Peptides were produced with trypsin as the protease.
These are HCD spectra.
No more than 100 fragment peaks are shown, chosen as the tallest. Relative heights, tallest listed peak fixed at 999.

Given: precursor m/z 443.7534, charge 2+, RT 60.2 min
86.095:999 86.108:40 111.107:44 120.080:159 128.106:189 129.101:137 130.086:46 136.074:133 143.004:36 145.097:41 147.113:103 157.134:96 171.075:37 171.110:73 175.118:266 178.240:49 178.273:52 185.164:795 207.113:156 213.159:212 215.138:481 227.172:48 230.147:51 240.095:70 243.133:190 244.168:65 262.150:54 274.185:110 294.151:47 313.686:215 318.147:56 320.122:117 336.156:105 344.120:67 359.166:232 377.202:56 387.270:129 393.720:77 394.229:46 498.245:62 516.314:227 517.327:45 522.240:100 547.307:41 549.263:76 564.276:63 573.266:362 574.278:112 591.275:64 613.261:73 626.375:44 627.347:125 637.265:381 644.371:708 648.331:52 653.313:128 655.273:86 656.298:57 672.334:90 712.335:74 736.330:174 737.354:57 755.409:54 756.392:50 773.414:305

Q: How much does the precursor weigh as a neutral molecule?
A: Applying (m/z − 1.00728) × 2 yields 885.492 Da.

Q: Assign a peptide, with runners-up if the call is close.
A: LEQELVR
Chance of being right: 0.99

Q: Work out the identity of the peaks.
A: 86.10 = Imm-L/I, 175.12 = y_1, 185.16 = LV-CO internal, 213.16 = LV internal, 215.14 = a_2, 243.13 = b_2, 274.19 = y_2, 313.69 = y_5-H2O^2, 387.27 = y_3, 516.31 = y_4, 627.35 = y_5-NH3, 644.37 = y_5, 755.41 = y_6-H2O, 756.39 = y_6-NH3, 773.41 = y_6